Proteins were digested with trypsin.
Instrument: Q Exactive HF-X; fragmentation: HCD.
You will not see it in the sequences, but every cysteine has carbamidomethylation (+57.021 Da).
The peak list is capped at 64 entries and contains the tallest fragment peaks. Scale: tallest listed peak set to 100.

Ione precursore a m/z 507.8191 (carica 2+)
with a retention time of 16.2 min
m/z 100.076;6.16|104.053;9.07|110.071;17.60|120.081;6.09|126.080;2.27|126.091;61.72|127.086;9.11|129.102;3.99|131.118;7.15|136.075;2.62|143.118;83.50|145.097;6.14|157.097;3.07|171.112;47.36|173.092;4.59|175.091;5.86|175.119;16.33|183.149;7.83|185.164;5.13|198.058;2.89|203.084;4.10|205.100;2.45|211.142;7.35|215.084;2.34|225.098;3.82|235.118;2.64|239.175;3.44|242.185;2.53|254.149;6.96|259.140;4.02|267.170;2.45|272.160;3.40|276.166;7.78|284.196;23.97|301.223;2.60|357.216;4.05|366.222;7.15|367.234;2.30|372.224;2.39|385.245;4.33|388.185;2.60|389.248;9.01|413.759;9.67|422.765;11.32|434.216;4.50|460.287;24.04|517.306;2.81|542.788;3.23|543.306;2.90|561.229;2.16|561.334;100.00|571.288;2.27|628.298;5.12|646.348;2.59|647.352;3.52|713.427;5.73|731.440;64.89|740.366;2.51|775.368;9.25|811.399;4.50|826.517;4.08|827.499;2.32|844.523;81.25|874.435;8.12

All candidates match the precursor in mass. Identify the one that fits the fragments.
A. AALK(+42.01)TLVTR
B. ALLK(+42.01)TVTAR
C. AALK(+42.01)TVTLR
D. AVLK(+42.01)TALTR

Answer D: AVLK(+42.01)TALTR. Match counts for b and y ions: 2 for A, 2 for B, 2 for C and 11 for D.

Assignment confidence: 0.99
Ion assignments:
  175.12 y1
  276.17 y2
  389.25 y3
  460.29 y4
  561.33 y5
  731.44 y6
  366.22 y6++
  844.52 y7
  422.77 y7++
  171.11 b2
  284.20 b3
  259.14 y2-NH3
  372.22 y3-NH3
  713.43 y6-H2O
  357.22 y6-H2O++
  826.52 y7-H2O
  827.50 y7-NH3
  413.76 y7-H2O++
  143.12 a2
  145.10 int(TA-CO)
  173.09 int(TA)
  254.15 int(K(+42.01)T-H2O)
  272.16 int(K(+42.01)T)
  367.23 int(LK(+42.01)T-H2O)
  385.25 int(LK(+42.01)T)
  126.09 K(ac)-NH3 immonium